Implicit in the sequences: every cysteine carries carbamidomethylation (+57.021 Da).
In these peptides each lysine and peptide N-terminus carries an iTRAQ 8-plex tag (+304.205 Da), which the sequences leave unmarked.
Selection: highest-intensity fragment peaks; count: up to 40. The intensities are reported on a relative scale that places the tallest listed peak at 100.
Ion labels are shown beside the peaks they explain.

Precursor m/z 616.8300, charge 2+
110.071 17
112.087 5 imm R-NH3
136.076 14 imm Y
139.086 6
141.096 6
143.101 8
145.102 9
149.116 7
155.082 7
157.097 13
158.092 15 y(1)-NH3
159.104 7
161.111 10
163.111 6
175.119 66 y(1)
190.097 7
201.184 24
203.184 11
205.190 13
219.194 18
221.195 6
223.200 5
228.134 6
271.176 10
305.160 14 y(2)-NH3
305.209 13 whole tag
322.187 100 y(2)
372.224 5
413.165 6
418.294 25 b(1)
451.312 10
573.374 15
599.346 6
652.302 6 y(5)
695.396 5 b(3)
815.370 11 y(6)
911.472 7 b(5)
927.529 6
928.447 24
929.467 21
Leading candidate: LYNTDFR, 98%
Mods: only the fixed ones
Precursor mass error: -4.0 ppm
Explained intensity: 49%
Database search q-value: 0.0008
Protein: Eukaryotic translation initiation factor 3 subunit L (PHATRDRAFT_1874, B7FV13)
Residues: 34-40
Protein's organism: Phaeodactylum tricornutum
Stretches of unproven order: T4-D5

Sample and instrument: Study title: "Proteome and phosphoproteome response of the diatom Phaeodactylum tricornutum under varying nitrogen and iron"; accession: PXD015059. The sample was obtained from Phaeodactylum tricornutum. Sample details: material: cells. Cleaved with trypsin. MS/MS acquired on LTQ Orbitrap Velos.